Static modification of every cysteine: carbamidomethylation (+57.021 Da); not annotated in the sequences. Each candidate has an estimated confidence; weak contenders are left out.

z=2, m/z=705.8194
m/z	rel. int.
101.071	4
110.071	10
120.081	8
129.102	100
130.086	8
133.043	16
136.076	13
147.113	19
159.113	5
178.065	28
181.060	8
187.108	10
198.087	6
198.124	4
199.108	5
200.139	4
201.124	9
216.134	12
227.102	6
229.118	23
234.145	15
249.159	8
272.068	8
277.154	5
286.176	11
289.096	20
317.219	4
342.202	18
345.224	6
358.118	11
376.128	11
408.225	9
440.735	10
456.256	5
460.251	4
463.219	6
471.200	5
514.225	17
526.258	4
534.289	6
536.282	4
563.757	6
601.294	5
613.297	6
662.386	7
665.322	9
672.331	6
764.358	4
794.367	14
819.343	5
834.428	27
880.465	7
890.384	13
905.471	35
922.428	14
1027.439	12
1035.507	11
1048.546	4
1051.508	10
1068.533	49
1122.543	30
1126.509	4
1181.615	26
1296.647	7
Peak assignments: 147.11 = y1 | 408.23 = y3 | 536.28 = y4 | 665.32 = y5 | 794.37 = y6 | 922.43 = y7 | 1035.51 = y8 | 1122.54 = y9 | 289.10 = b2 | 376.13 = b3 | 129.10 = y1-H2O | 130.09 = y1-NH3 | 277.15 = y2-NH3 | 272.07 = b2-NH3 | 358.12 = b3-H2O | 471.20 = b4-H2O | 133.04 = a1 | 101.07 = Imm-Q | 120.08 = Imm-F
Match: CQSLQEEQNFK, 0.99
Modified residues: only the fixed ones
Elemental formula: C58H91N17O22S
Calculated monoisotopic mass: 1409.6245 Da
Precursor error: -0.2 ppm
Intensity explained: 38%
Cleavages seen: 8 of 10
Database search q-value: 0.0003
From protein: Lamin (NEMVEDRAFT_v1g170348, A7SGD1)
Species: Nematostella vectensis
Measured neutral mass: 1409.624 Da
Order not shown by the fragments: C1-Q2, N9-F10

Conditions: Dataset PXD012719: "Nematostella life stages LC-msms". Source species: Nematostella vectensis. The digesting enzyme was trypsin. These spectra were measured on Q Exactive. Charge deconvolution was applied to those fragments whose charge was readable.